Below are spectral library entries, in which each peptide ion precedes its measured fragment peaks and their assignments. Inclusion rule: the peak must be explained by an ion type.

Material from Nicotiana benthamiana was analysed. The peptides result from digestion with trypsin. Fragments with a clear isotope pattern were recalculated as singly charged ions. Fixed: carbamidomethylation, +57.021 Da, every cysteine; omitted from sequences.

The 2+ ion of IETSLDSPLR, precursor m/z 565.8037
102.05 4 Imm-E
175.12 7 y1
215.14 46 a2
243.13 40 b2
344.18 4 b3
385.26 6 y3
413.20 4 b4-H2O
435.74 2 y8-H2O++
472.29 29 y4
587.31 33 y5
700.40 17 y6
787.43 25 y7
888.48 100 y8
999.51 11 y9-H2O
1017.52 26 y9
Reliability: almost certain

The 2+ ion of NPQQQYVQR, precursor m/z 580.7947
101.07 18 Imm-Q
136.08 15 Imm-Y
158.09 9 y1-NH3
175.12 100 y1
212.10 5 b2
303.18 14 y2
340.16 15 b3
402.24 15 y3
466.73 6 y7-NH3++
565.31 12 y4
693.37 32 y5
804.40 11 y6-NH3
821.43 66 y6
949.48 15 y7
1029.51 13 y8-NH3
1046.54 74 y8
Reliability: almost certain

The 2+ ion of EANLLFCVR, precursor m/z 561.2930
102.05 10 a1
120.08 17 Imm-F
173.09 15 a2
175.12 22 y1
183.08 13 b2-H2O
201.09 9 b2
274.19 6 y2
297.12 42 b3-H2O
315.13 25 b3
400.22 4 a4
410.20 12 b4-H2O
428.21 6 b4
434.22 21 y3
581.29 100 y4
694.37 100 y5
807.45 22 y6
921.49 28 y7
Reliability: almost certain